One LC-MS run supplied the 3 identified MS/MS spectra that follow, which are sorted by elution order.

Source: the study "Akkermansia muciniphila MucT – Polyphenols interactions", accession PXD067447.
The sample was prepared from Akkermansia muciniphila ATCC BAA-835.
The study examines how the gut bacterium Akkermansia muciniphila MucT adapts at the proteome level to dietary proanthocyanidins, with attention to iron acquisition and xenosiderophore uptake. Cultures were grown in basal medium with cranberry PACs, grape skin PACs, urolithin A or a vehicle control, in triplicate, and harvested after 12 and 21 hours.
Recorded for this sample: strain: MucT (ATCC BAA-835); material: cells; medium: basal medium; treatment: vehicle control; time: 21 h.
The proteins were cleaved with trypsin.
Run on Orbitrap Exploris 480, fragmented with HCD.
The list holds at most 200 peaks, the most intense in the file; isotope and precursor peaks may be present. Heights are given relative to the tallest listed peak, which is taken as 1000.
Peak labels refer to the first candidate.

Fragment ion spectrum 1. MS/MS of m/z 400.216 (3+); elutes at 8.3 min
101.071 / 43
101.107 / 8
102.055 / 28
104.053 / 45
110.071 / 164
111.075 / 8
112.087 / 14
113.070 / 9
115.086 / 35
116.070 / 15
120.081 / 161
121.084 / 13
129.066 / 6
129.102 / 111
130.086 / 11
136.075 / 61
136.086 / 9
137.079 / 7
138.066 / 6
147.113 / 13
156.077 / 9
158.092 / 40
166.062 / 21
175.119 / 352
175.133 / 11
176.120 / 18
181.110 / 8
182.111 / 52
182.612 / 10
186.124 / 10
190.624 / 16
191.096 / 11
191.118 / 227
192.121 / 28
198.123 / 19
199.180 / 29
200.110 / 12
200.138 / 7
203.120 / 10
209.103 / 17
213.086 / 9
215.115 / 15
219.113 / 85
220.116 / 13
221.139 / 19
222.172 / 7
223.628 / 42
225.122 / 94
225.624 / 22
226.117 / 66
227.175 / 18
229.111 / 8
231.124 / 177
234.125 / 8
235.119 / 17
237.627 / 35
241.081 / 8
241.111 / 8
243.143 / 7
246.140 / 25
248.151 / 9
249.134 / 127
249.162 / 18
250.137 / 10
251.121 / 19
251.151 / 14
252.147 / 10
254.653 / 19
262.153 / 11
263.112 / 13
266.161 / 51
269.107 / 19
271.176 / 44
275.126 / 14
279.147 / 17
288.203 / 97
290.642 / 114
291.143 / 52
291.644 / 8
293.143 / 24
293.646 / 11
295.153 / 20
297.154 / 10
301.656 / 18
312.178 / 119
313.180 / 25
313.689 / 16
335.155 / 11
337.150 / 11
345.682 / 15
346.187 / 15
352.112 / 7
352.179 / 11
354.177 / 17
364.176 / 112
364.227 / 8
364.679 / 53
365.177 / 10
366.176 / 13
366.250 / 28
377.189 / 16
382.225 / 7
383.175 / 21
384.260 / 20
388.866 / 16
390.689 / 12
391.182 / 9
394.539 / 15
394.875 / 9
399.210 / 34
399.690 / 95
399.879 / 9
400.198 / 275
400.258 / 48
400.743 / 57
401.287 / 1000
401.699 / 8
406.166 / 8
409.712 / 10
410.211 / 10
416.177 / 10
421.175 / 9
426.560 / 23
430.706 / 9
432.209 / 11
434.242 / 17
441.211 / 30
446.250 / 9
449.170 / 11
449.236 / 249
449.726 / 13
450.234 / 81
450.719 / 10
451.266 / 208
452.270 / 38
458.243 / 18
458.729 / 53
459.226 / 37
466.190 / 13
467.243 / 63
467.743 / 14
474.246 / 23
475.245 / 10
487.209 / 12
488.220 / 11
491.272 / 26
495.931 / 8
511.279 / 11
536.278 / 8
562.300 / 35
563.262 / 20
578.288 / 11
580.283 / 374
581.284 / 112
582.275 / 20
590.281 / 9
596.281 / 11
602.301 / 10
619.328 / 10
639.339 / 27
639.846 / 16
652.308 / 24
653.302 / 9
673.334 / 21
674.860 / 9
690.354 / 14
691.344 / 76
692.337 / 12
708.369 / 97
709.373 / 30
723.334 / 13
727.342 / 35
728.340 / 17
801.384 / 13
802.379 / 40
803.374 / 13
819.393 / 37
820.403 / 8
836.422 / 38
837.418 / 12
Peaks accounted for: 101.071: imm(Q), 101.107: a1+, 102.055: imm(E), 110.071: imm(H), 111.075: imm(H) isotope, 112.087: imm(R-NH3), 136.075: imm(Y), 137.079: imm(Y) isotope, 158.092: y1-NH3+, 175.119: y1+, 176.120: y1+ isotope, 182.111: b3++, 182.612: b3++ isotope, 237.627: b4-NH3++, 246.140: b4++, 248.151: b2-H2O+, 249.134: b2-NH3+, 250.137: b2-NH3+ isotope, 266.161: b2+, 271.176: y2-NH3+, 288.203: y2+, 301.656: b5-NH3++, 345.682: y5-H2O++, 346.187: b3-NH3+, 354.177: int(PQQ), 366.176: b6-NH3++, 394.539: precursor-NH3+++, 394.875: precursor-NH3+++ isotope, 409.712: y6-H2O++, 410.211: y6-H2O++ isotope, 421.175: int(QEY), 434.242: y3-NH3+, 451.266: y3+, 452.270: y3+ isotope, 458.729: y7-NH3++, 459.226: y7-NH3++ isotope, 467.243: y7++, 467.743: y7++ isotope, 474.246: b4-NH3+, 491.272: b4+, 562.300: y4-H2O+, 602.301: b5-NH3+, 619.328: b5+, 690.354: y5-H2O+, 691.344: y5-NH3+, 708.369: y5+, 709.373: y5+ isotope, 819.393: y6-NH3+, 820.403: y6-NH3+ isotope, 836.422: y6+, 837.418: y6+ isotope
Ranking: {"KHPQQEYIR": "99%"}
Calculated mass: 1197.6255 Da | Backbone bonds with an ion: 7 of 8

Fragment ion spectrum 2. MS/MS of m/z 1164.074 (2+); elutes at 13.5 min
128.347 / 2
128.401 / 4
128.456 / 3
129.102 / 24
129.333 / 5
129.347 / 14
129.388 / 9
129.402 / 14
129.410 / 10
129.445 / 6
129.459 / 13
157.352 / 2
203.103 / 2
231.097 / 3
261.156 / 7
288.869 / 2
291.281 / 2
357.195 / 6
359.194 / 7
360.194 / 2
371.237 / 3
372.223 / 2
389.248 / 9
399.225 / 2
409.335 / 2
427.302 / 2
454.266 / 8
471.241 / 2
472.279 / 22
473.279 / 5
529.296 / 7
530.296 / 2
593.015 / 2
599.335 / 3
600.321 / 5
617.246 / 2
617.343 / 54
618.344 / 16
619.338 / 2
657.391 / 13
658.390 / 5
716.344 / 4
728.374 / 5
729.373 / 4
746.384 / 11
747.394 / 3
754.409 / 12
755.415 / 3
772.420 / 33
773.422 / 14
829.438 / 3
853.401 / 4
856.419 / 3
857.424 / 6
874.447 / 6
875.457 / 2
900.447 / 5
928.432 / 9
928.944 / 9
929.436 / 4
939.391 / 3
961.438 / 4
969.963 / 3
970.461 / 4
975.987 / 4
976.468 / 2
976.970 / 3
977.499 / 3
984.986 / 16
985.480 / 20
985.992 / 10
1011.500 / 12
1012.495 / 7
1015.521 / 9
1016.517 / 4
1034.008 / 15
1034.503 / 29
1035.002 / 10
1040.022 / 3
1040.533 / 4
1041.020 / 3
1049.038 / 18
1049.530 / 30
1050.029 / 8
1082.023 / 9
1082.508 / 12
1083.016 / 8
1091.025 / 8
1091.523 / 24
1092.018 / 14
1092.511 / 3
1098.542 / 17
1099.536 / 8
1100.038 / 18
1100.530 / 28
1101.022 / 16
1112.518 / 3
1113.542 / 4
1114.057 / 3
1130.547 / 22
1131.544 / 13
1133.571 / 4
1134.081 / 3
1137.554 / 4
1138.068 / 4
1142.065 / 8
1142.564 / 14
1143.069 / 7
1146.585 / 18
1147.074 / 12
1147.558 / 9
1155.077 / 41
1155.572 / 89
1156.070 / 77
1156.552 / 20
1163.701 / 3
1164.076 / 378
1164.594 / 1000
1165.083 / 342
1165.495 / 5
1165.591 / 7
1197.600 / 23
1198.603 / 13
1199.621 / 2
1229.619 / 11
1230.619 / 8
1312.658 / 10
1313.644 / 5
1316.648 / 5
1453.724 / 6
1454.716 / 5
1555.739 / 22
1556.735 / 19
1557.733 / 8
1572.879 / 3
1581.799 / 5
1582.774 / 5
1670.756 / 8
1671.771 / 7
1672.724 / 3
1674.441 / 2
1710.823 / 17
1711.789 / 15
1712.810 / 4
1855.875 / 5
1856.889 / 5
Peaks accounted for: 129.102: y1-H2O+, 203.103: a2+, 231.097: b2+, 261.156: y2+, 357.195: int(PMK), 359.194: b3+, 360.194: b3+ isotope, 371.237: y3-H2O+, 372.223: y3-NH3+, 389.248: y3+, 427.302: int(KLGK), 454.266: b4-H2O+, 471.241: int(PMKN), 472.279: b4+, 473.279: b4+ isotope, 529.296: b5+, 530.296: b5+ isotope, 600.321: y5-NH3+, 617.343: y5+, 618.344: y5+ isotope, 657.391: b6+, 658.390: b6+ isotope, 728.374: y6-H2O+, 729.373: y6-H2O+ isotope, 746.384: y6+, 747.394: y6+ isotope, 754.409: b7-H2O+, 755.415: b7-H2O+ isotope, 772.420: b7+, 773.422: b7+ isotope, 829.438: b8+, 856.419: y7-H2O+, 857.424: y7-NH3+, 874.447: y7+, 875.457: y7+ isotope, 928.432: y16++, 961.438: b17-NH3++, 969.963: b17++, 970.461: b17++ isotope, 975.987: y17-H2O++, 976.468: y17-NH3++, 976.970: y17-NH3++ isotope, 984.986: y17++, 985.480: y17++ isotope, 1011.500: y8+, 1012.495: y8+ isotope, 1015.521: b9+, 1016.517: b9+ isotope, 1034.008: b18++, 1034.503: b18++ isotope, 1035.002: b18++ 2nd isotope, 1040.022: y18-H2O++, 1040.533: y18-NH3++, 1049.038: y18++, 1082.023: b19-H2O++, 1082.508: b19-NH3++, 1083.016: b19-NH3++ isotope, 1091.025: b19++, 1098.542: y9+, 1099.536: y9+ isotope, 1112.518: b10-H2O+, 1113.542: y19++, 1130.547: b10+, 1131.544: b10+ isotope, 1155.077: precursor-H2O++, 1155.572: precursor-NH3++, 1156.070: precursor-NH3++ isotope, 1164.076: precursor++, 1197.600: y10+, 1198.603: y10+ isotope, 1229.619: b11+, 1230.619: b11+ isotope, 1316.648: b12+, 1453.724: b13+, 1454.716: b13+ isotope, 1555.739: y13+, 1556.735: y13+ isotope, 1557.733: y13+ 2nd isotope, 1670.756: y14+, 1671.771: y14+ isotope, 1710.823: b15+, 1855.875: y16+, 1856.889: y16+ isotope
Ranking: {"TEKLGKDGWDVSHQEPMKNK": "99%"}
Calculated mass: 2326.1376 Da | Backbone bonds with an ion: 18 of 19

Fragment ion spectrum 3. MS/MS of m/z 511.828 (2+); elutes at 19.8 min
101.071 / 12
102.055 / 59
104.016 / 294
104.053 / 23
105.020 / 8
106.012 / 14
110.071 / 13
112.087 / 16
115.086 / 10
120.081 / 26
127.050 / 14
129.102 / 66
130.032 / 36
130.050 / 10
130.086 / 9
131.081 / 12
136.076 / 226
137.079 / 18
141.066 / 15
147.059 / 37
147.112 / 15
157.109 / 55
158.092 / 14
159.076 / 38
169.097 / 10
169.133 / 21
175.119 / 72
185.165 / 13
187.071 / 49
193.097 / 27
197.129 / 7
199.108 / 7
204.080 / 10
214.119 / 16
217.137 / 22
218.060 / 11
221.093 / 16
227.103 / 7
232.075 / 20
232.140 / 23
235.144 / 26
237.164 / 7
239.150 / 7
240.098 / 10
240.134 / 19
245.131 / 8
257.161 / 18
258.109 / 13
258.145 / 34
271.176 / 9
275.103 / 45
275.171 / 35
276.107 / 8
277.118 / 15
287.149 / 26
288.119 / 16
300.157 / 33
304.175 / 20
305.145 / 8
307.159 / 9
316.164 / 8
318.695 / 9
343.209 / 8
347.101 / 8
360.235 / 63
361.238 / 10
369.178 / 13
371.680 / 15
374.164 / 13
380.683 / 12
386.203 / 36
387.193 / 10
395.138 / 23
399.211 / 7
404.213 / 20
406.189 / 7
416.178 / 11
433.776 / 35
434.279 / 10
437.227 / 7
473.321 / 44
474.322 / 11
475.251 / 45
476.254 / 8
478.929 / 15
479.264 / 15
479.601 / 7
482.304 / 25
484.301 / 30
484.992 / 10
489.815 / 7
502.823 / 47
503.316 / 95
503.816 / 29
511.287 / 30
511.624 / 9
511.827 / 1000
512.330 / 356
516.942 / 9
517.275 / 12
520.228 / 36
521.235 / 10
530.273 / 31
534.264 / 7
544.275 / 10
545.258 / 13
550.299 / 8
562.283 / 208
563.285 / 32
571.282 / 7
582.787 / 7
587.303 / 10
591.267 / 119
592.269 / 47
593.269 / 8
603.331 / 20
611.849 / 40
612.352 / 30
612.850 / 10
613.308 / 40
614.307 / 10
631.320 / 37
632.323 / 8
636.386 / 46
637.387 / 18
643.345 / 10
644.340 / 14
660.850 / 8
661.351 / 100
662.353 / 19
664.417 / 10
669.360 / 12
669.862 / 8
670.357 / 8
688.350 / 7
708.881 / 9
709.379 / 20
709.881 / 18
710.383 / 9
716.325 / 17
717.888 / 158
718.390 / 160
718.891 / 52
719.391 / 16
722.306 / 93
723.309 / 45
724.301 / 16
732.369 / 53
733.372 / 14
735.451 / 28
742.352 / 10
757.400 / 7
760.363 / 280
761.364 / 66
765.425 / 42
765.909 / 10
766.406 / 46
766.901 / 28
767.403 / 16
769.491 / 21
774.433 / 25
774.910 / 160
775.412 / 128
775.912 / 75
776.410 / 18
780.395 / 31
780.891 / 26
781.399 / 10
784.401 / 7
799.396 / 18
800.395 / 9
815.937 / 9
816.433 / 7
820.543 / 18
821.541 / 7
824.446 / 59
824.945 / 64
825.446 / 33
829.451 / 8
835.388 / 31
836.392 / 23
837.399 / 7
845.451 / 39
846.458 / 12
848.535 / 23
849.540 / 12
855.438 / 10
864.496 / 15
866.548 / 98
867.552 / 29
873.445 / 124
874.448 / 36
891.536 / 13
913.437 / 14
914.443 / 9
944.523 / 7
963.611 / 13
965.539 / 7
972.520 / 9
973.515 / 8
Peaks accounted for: 112.087: imm(R-NH3), 157.109: y1-H2O+, 158.092: y1-NH3+, 175.119: y1+, 271.176: y2-NH3+, 433.776: y8++, 434.279: y8++ isotope, 502.823: precursor-H2O++, 503.316: precursor-NH3++, 503.816: precursor-NH3++ isotope, 511.827: precursor++, 512.330: precursor++ isotope, 664.417: b6+, 735.451: b7+, 769.491: y7+, 820.543: a8+, 821.541: a8+ isotope, 848.535: b8+, 849.540: b8+ isotope, 866.548: y8+, 867.552: y8+ isotope
Ranking: {"RPPVTLALR": "90%"}
Calculated mass: 1021.6396 Da | Backbone bonds with an ion: 5 of 8
Likely interfering peptide: FRPETELVSAEQK [z=3] - 147.112: y1+, 275.171: y2+, 304.175: b2+, 404.213: y3+, 475.251: y4+, 530.273: b4+, 562.283: y5+, 631.320: b5+, 661.351: y6+, 760.363: b6+, 774.433: y7+, 873.445: b7+, 972.520: b8+